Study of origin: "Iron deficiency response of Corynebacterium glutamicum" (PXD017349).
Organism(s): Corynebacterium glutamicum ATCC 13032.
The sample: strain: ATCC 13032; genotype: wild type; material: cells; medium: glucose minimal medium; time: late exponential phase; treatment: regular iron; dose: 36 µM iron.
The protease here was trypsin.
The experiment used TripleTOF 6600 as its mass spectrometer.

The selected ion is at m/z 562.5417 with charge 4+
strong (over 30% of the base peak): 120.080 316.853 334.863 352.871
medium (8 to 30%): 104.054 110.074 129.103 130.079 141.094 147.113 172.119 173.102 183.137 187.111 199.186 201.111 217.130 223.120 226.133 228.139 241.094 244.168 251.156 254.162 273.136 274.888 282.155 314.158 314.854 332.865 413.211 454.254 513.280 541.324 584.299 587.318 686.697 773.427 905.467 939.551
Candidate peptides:
1. MLSVVPLMAGGGLFETGAGGSAPK (possible)
Assignments: {"104.054": "Imm-M", "120.080": "Imm-F", "129.103": "y1-H2O+", "147.113": "y1+", "244.168": "y2+", "314.158": "b3-H2O+", "587.318": "y7+"}